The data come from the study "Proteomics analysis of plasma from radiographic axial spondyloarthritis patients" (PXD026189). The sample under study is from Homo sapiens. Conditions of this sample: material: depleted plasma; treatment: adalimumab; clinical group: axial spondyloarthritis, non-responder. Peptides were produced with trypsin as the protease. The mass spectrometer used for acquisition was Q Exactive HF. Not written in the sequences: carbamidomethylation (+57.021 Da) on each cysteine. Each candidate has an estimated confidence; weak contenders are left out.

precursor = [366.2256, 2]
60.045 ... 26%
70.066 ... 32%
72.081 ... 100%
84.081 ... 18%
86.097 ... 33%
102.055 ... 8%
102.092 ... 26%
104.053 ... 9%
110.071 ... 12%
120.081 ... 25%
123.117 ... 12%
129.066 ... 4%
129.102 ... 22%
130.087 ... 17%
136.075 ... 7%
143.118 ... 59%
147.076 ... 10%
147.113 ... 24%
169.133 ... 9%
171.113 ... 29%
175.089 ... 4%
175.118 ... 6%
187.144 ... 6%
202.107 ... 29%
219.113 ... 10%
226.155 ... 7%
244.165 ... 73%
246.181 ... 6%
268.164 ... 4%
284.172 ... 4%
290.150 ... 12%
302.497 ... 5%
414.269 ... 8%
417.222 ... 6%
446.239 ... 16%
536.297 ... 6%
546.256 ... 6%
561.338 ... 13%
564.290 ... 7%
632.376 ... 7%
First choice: VAFAVPK [near certain, 99%]
Chemical formula: C36H58N8O8; Calculated monoisotopic mass: 730.4378 Da; Mass error: -1.5 ppm; Matched intensity: 64%; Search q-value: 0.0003; Protein match: Alpha-2-macroglobulin (A2M, P01023); Residues: 87-93; Organism: Homo sapiens; Neutral mass: 730.437 Da; Termini: one end was not made by the enzyme; Residues whose order the peaks leave open: A4-V5
Peak labels: 147.113 is y1; 244.165 is y2; 414.269 is y4; 561.338 is y5; 632.376 is y6; 171.113 is b2; 129.102 is y1-H2O; 130.087 is y1-NH3; 226.155 is y2-H2O; 143.118 is a2; 219.113 is internal AF; 268.164 is internal AVP; 290.150 is internal AFA; 70.066 is immonium P; 72.081 is immonium V; 84.081 is immonium K-NH3; 120.081 is immonium F